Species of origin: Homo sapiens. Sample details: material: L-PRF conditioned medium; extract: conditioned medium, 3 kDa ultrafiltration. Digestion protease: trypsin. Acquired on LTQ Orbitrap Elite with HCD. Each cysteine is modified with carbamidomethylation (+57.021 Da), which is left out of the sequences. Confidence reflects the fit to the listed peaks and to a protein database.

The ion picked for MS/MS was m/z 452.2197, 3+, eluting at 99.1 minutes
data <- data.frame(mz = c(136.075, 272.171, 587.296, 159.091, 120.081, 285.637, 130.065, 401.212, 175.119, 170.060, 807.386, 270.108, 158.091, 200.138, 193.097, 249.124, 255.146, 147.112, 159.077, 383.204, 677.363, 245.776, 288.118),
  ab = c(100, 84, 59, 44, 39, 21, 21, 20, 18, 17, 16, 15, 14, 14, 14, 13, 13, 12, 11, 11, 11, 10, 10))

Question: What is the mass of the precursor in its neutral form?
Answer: 1353.637 Da = 3 × (m/z − 1.00728).

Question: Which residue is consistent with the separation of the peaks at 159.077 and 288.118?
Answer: The distance between the peaks is 129.041, which fits the residue mass of glutamate (E), 129.043.

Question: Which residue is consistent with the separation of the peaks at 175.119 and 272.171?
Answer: Observed 97.052, residue mass 97.053, matched to proline (P).

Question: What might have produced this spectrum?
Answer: ASEFLGYWEPR
Reliability: 99%

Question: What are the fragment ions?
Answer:
175.119 y1 +R
272.171 y2 +P
401.212 y3 +E
587.296 y4 +W
807.386 y6 +GY
159.077 b2 +AS
288.118 b3 +E
158.091 y1-NH3
255.146 y2-NH3
383.204 y3-H2O
285.637 y4-NH3++
270.108 b3-H2O
120.081 imm F
136.075 imm Y
159.091 imm W

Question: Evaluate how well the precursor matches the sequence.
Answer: The calculated m/z equals 452.2191; accordingly, the error equals +1.4 ppm.

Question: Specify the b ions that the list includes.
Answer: b2 and b3.

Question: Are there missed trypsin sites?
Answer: None were missed.